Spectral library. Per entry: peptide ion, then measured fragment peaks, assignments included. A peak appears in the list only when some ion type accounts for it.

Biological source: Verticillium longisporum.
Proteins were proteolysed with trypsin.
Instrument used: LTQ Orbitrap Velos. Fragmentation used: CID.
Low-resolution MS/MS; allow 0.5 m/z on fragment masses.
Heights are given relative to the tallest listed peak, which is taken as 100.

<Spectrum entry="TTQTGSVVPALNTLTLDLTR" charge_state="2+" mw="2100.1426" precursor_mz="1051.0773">
<msms>
<ion peak_mz="504.36" height="5" ann="y4"/>
<ion peak_mz="657.34" height="5" ann="b7-H2O"/>
<ion peak_mz="675.29" height="3" ann="b7"/>
<ion peak_mz="718.47" height="8" ann="y6"/>
<ion peak_mz="756.37" height="23" ann="b8-H2O"/>
<ion peak_mz="774.29" height="14" ann="b8"/>
<ion peak_mz="775.29" height="2" ann="b8 M+1"/>
<ion peak_mz="942.52" height="2" ann="b10"/>
<ion peak_mz="950.31" height="4" ann="y18++"/>
<ion peak_mz="1327.72" height="100" ann="y12"/>
<ion peak_mz="1328.86" height="36" ann="y12 M+1"/>
<ion peak_mz="1365.62" height="3" ann="b14-H2O"/>
<ion peak_mz="1426.85" height="28" ann="y13"/>
<ion peak_mz="1427.96" height="9" ann="y13 M+1"/>
<ion peak_mz="1525.79" height="5" ann="y14"/>
<ion peak_mz="1526.92" height="2" ann="y14 M+1"/>
<ion peak_mz="1579.80" height="2" ann="b16-H2O"/>
</msms>
</Spectrum>
Chance of being right: 99%

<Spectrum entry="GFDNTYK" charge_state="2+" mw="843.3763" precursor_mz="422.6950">
<msms>
<ion peak_mz="120.06" height="2" ann="imm F"/>
<ion peak_mz="177.09" height="27" ann="a2"/>
<ion peak_mz="205.04" height="20" ann="b2"/>
<ion peak_mz="310.36" height="3" ann="y2"/>
<ion peak_mz="320.12" height="4" ann="b3"/>
<ion peak_mz="413.99" height="35" ann="precursor-H2O++"/>
<ion peak_mz="525.24" height="9" ann="y4"/>
<ion peak_mz="640.35" height="100" ann="y5"/>
<ion peak_mz="641.39" height="7" ann="y5 M+1"/>
<ion peak_mz="680.23" height="2" ann="b6-H2O"/>
<ion peak_mz="681.31" height="3" ann="b6-NH3"/>
<ion peak_mz="698.19" height="3" ann="b6"/>
</msms>
</Spectrum>
Chance of being right: 99%